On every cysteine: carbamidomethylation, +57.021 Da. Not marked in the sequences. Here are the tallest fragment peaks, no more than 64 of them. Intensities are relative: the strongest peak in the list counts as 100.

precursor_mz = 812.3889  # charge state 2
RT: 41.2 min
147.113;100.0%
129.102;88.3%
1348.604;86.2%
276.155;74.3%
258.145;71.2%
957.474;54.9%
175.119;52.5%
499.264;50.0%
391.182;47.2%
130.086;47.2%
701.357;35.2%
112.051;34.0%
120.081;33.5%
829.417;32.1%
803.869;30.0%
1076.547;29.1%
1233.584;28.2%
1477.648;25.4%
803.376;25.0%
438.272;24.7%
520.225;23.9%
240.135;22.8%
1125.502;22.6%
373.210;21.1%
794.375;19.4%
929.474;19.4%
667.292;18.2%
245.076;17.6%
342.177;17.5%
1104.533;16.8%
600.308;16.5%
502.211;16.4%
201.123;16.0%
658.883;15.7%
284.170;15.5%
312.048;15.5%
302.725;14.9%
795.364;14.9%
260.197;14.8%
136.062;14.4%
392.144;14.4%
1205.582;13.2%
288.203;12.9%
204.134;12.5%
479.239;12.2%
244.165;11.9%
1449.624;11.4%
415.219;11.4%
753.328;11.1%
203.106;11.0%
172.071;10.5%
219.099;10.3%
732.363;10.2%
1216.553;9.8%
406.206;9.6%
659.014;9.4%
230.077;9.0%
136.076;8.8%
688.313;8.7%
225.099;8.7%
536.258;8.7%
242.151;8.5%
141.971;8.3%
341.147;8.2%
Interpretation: RLNDTTQQFEDEK
Conf.: 99%
Mods: none
Molecular formula: C67H106N20O27
Calculated mass: 1622.7536 Da
Mass error: +5.9 ppm
Intensity explained: 70%
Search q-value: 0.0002
Source protein: Myosin-11 (nmy-1, Q20641)
Residues: 1844-1856
Organism: Caenorhabditis elegans
Measured neutral mass: 1622.763 Da
Order not shown by the fragments: R1-D4
Fragment ions: 120.08 (Imm-F) | 129.10 (y1-H2O+) | 130.09 (y1-NH3+) | 147.11 (y1+) | 230.08 (int(ND)) | 245.08 (int(ED)) | 258.15 (y2-H2O+) | 276.16 (y2+) | 342.18 (b6-H2O++) | 391.18 (y3+) | 392.14 (int(FED)) | 406.21 (b7-H2O++) | 479.24 (b8++) | 499.26 (b4+) | 502.21 (y4-H2O+) | 520.23 (y4+) | 600.31 (b5+) | 667.29 (y5+) | 701.36 (b6+) | 803.38 (parent-H2O++) | 803.87 (parent-NH3++) | 829.42 (b7+) | 929.47 (a8+) | 957.47 (b8+) | 1076.55 (a9+) | 1104.53 (b9+) | 1125.50 (y9+) | 1205.58 (a10+) | 1216.55 (b10-NH3+) | 1233.58 (b10+) | 1348.60 (b11+) | 1477.65 (b12+)

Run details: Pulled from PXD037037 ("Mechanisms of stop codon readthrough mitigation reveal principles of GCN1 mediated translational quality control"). Organisms in this study: Caenorhabditis elegans and Homo sapiens. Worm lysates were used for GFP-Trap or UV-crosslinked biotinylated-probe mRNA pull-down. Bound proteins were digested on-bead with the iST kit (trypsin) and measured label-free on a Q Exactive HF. Digested with trypsin. Acquisition: HCD on Q Exactive HF.